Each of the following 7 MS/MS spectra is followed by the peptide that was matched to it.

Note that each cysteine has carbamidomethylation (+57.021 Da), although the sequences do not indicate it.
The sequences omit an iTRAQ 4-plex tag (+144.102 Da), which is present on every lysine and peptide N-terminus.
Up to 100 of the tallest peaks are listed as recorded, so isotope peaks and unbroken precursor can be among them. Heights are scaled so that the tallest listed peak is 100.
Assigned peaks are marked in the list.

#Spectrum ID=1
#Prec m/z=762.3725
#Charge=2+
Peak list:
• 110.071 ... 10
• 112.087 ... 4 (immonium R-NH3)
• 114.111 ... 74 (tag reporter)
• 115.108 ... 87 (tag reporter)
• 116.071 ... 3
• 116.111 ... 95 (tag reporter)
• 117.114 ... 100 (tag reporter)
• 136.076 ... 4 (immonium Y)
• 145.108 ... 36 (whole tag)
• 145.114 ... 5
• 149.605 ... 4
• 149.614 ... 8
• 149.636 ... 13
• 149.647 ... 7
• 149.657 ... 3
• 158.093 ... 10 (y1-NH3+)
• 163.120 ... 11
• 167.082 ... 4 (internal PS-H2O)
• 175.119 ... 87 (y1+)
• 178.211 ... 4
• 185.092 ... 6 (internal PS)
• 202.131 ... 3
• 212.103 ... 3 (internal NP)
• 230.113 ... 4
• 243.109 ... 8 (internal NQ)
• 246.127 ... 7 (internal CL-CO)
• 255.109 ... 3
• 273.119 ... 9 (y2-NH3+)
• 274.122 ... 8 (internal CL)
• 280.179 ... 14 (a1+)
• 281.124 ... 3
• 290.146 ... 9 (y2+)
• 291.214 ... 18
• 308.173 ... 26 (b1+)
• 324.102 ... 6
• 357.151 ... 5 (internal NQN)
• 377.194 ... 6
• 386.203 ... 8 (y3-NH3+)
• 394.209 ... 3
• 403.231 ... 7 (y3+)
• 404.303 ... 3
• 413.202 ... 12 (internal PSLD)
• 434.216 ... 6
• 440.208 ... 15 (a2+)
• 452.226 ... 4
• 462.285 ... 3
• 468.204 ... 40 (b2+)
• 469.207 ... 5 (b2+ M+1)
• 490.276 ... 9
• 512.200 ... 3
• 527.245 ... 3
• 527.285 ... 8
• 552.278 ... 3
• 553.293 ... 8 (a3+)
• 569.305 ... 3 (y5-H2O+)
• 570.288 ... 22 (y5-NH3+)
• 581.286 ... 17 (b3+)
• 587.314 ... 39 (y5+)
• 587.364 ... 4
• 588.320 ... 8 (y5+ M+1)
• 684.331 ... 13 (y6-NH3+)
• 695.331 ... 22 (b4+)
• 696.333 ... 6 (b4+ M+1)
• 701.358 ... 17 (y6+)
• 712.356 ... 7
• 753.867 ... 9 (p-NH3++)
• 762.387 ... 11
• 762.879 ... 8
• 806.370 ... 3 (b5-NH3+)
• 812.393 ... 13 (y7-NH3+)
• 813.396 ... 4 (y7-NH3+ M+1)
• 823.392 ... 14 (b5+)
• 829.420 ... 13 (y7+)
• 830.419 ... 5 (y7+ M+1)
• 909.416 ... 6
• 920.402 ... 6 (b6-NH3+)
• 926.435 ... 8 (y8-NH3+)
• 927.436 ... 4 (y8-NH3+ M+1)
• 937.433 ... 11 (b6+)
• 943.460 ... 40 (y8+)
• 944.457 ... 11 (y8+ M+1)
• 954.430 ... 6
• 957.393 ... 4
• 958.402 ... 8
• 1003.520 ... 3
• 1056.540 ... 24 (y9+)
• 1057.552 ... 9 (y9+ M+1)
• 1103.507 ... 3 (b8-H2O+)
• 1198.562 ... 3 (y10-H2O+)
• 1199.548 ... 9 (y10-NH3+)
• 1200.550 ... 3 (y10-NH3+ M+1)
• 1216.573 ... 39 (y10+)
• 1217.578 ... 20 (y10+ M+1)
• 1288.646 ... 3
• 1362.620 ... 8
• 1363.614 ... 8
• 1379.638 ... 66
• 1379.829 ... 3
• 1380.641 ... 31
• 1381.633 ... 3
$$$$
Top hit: YCLNQNPSLDR
Reliability: almost certain, 99%
Runners-up: nothing close

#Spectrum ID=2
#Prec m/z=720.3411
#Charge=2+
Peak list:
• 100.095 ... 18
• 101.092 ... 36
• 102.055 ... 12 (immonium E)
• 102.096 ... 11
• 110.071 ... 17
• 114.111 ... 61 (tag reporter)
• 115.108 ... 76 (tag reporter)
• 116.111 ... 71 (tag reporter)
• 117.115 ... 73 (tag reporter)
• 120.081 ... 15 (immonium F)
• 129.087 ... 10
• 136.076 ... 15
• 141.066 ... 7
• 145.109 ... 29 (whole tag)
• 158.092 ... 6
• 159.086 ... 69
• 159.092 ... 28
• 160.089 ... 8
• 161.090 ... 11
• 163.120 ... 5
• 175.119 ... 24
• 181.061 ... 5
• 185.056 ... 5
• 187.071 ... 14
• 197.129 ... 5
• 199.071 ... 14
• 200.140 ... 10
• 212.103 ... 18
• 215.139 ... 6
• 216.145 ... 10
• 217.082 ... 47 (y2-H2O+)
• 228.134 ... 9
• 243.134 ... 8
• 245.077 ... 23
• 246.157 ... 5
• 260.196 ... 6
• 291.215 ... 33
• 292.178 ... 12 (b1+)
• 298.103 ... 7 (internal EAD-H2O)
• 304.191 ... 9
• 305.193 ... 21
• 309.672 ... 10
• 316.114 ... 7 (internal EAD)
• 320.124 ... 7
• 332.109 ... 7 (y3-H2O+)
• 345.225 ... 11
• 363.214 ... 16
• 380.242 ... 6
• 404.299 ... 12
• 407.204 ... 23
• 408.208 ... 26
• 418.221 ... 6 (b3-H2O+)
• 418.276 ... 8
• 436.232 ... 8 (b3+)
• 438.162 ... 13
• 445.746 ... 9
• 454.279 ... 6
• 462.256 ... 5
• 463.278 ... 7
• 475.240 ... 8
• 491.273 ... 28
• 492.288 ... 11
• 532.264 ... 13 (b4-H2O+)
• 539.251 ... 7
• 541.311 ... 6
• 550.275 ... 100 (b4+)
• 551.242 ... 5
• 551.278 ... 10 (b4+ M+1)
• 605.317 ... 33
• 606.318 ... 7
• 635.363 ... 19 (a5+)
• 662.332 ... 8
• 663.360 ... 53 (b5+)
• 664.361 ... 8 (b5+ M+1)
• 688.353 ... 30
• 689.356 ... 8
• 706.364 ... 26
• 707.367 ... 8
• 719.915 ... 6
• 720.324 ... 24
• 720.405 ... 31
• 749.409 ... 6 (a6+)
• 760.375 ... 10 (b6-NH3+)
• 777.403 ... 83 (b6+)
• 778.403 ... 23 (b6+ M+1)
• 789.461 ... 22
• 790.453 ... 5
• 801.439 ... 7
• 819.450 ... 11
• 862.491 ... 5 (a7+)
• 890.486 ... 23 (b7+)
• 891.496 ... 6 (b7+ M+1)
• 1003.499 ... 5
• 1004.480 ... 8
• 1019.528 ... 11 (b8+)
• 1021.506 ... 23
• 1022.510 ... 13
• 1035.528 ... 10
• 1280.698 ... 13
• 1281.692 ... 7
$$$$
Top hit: FGSNINLEADES
Reliability: almost certain, 99%
Runners-up: nothing close

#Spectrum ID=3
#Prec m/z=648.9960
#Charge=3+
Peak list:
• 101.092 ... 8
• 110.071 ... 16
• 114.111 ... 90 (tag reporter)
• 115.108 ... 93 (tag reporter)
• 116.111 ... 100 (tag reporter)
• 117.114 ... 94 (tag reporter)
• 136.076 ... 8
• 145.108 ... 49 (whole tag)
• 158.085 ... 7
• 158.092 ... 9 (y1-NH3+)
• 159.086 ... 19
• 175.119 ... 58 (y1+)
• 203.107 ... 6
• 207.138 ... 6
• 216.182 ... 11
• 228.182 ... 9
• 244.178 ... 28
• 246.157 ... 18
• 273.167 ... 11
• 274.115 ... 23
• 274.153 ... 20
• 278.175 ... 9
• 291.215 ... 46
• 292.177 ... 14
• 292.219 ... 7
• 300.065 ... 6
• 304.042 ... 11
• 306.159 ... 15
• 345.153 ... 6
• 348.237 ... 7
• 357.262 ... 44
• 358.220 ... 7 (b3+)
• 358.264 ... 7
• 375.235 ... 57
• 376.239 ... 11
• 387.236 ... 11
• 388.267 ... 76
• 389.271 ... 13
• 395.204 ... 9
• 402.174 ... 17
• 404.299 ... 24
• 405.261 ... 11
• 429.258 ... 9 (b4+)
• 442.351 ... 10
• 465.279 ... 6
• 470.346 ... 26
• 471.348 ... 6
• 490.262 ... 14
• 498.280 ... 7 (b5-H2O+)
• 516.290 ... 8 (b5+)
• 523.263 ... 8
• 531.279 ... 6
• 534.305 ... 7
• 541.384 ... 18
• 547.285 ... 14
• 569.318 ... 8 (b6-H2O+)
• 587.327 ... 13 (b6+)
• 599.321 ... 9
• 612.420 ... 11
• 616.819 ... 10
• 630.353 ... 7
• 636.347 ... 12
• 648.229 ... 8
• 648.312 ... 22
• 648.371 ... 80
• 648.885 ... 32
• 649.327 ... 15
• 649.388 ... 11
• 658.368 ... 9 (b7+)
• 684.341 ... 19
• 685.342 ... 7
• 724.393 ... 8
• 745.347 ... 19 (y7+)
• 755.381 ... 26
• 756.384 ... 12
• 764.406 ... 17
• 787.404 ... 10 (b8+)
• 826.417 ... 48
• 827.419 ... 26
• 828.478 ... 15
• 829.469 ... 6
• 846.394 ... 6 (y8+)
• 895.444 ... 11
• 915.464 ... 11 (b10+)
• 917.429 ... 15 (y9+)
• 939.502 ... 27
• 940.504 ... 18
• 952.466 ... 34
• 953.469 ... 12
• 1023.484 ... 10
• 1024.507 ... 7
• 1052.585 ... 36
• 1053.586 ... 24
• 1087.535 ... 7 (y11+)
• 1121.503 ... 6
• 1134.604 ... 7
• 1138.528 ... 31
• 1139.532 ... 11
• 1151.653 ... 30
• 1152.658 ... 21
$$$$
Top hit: AAAASAAEAGIATPGTEGER
Reliability: highly likely, 90%
Runners-up: nothing close

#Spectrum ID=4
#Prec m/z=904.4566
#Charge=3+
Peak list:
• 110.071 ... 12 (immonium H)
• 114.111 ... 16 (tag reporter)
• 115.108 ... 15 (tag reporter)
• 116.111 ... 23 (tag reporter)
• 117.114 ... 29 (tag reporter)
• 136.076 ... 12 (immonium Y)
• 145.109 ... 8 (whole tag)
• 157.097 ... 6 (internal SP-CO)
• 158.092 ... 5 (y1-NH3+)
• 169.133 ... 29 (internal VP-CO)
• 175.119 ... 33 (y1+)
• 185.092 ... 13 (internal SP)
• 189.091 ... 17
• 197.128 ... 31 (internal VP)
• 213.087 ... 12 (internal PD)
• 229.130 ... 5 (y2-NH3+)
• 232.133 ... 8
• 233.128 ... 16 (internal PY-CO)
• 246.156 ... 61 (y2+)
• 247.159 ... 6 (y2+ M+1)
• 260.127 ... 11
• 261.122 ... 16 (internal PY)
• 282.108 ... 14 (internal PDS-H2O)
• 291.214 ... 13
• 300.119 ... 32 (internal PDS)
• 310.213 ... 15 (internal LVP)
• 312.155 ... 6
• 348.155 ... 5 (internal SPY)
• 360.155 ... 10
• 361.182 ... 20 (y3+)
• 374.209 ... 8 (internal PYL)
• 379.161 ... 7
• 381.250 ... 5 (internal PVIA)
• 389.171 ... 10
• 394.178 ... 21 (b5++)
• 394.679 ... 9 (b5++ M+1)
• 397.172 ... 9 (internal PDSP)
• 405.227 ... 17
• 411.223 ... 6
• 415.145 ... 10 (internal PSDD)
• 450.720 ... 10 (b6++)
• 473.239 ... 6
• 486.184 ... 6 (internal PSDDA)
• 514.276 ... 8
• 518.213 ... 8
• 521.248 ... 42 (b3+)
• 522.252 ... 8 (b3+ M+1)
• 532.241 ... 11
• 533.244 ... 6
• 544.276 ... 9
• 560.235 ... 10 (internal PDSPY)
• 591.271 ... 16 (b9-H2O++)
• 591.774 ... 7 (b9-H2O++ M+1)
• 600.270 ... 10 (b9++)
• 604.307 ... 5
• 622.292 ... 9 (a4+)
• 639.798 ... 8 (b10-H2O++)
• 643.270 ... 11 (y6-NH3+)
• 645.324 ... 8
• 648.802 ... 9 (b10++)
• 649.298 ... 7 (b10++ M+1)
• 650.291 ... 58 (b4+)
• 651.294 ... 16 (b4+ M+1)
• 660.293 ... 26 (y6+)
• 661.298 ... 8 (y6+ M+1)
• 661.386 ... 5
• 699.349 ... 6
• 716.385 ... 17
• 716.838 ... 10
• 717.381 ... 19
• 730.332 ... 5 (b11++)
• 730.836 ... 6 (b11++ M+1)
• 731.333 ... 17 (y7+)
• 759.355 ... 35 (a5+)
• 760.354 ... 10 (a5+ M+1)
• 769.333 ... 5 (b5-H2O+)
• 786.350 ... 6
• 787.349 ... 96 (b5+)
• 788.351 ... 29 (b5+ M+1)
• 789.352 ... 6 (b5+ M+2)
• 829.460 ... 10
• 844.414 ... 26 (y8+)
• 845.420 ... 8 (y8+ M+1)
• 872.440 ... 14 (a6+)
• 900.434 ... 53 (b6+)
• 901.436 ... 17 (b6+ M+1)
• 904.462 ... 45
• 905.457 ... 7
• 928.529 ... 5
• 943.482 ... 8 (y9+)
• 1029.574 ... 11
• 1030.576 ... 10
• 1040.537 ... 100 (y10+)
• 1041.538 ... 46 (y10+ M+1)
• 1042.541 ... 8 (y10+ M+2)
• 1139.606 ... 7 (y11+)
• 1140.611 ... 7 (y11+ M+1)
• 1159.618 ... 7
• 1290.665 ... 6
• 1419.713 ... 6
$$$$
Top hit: FNDEHIPDSPYLVPVIAPSDDAR
Reliability: almost certain, 99%
Runners-up: nothing close

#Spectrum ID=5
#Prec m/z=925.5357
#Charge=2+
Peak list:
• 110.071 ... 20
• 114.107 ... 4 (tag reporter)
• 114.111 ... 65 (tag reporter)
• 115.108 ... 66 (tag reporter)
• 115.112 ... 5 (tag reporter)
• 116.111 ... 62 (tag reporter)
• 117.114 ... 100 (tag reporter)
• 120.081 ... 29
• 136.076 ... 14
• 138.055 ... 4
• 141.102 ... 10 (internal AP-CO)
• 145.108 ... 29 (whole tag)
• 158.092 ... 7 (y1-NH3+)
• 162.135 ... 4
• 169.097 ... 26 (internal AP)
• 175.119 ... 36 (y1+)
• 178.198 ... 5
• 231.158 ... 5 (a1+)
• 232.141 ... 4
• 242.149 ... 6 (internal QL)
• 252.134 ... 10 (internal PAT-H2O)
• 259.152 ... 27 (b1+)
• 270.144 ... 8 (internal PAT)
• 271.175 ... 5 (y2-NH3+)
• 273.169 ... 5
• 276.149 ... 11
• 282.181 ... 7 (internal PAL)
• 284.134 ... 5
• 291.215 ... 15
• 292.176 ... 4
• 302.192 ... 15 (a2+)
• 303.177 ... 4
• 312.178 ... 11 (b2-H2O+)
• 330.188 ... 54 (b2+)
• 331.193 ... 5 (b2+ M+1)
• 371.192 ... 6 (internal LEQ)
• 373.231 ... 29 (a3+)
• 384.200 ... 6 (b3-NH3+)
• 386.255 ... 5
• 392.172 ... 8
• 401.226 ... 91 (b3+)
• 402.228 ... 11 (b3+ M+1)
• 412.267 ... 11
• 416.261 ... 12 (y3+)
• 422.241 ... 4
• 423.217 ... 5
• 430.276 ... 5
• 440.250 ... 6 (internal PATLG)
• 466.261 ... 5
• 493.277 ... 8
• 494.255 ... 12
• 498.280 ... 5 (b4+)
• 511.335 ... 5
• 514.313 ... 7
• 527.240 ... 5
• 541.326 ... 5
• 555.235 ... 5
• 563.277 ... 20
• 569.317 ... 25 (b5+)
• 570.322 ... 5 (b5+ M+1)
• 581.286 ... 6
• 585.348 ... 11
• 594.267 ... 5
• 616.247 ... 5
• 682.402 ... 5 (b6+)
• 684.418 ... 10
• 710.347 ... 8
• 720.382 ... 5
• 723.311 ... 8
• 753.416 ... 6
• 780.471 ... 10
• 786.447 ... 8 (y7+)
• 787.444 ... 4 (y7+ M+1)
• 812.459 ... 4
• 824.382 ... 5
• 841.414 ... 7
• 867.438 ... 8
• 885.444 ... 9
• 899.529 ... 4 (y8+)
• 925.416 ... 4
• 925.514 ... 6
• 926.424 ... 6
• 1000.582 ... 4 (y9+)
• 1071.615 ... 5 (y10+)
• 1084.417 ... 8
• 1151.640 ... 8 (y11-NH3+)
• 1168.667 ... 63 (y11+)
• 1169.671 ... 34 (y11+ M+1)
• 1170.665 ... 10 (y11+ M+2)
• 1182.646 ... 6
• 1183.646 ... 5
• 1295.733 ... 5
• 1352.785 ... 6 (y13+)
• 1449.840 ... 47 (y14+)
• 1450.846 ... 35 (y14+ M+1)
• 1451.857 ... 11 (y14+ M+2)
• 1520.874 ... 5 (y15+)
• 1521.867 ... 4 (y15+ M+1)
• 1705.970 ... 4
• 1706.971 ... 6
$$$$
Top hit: NAAPALPATLGALEQLR
Reliability: almost certain, 99%
Runners-up: nothing close

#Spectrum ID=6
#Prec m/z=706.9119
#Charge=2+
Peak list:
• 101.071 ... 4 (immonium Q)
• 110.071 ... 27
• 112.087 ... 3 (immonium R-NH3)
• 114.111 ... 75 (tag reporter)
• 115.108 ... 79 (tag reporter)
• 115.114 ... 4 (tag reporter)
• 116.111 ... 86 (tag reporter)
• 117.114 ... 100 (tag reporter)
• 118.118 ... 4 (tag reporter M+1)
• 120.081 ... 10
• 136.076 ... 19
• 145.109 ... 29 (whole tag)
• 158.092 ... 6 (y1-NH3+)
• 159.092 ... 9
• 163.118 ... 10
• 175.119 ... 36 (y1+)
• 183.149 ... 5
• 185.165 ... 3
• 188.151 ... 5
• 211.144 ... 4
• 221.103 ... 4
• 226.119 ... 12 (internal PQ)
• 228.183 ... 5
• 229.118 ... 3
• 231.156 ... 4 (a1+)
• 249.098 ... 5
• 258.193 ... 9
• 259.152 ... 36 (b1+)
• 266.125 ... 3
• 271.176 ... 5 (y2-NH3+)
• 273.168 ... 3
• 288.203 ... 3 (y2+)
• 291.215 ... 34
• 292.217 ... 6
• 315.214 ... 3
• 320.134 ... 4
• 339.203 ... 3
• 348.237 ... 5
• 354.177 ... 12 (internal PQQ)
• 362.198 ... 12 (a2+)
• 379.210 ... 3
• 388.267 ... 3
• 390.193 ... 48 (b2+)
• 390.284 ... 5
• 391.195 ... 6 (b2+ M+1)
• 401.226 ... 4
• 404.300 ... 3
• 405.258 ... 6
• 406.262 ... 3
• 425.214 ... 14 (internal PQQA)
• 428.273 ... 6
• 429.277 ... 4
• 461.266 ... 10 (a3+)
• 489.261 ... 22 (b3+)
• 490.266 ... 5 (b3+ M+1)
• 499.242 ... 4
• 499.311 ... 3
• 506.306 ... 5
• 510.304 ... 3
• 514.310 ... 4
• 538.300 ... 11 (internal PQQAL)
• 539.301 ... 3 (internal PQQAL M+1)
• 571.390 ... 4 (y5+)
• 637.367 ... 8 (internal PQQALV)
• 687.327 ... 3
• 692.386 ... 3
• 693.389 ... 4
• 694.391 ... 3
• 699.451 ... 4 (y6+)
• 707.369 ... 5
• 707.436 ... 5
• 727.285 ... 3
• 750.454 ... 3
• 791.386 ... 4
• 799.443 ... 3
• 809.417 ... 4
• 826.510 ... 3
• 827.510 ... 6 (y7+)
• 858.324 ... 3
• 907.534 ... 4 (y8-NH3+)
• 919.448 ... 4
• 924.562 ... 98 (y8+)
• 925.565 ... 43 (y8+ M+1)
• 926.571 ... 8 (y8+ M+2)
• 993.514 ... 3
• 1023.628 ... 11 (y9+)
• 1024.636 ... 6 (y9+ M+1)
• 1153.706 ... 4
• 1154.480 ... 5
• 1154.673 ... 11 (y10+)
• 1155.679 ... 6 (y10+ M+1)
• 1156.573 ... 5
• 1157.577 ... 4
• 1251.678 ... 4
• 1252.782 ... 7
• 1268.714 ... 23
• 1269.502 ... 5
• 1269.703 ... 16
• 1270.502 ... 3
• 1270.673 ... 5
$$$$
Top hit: NMVPQQALVIR
Reliability: almost certain, 99%
Runners-up: nothing close

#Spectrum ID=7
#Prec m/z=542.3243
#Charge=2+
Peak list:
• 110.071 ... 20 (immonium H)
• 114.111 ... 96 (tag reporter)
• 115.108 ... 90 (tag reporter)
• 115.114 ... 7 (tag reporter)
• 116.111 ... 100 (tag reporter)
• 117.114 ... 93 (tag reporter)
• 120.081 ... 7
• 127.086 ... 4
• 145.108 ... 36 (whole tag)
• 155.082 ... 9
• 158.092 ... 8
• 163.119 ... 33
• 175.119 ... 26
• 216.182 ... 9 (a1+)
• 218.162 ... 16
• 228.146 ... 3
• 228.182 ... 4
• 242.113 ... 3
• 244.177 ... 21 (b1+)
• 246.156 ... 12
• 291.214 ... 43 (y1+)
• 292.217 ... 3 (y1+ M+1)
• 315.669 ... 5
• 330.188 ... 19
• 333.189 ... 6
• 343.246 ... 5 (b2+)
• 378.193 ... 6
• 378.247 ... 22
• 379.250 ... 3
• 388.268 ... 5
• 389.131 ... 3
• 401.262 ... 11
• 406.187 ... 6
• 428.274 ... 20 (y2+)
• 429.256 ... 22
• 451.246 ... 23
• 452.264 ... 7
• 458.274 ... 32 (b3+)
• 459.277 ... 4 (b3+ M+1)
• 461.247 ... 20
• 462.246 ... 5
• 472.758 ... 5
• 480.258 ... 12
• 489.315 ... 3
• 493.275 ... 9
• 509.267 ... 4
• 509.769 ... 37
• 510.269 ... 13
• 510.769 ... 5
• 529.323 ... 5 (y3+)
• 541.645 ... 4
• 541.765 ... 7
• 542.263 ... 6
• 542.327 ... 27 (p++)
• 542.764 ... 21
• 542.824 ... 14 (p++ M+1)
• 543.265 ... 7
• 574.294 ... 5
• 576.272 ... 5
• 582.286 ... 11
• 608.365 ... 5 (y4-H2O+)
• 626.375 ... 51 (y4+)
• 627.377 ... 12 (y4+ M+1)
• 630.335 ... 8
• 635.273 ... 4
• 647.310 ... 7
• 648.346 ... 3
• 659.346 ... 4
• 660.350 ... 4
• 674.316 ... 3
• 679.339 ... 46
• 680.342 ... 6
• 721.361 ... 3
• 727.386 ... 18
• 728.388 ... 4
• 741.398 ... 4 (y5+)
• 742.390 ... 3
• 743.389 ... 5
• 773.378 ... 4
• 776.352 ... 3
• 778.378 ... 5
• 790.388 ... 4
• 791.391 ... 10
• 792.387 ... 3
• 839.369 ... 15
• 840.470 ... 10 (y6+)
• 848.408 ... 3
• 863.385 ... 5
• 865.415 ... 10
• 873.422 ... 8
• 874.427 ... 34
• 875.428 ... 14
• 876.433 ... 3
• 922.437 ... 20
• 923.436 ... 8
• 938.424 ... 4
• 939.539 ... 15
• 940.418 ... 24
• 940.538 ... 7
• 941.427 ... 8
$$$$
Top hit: VVDPTHK
Reliability: highly likely, 90%
Runners-up: nothing close

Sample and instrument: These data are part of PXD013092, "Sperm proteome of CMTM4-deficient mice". The sample under study is from Mus musculus. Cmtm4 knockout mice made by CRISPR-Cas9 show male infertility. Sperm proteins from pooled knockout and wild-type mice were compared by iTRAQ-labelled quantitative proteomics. Recorded for this sample: material: sperm; itraq mix: Cmtm4 knockout and wild type. Digestion enzyme: trypsin. Source instrument: Q Exactive.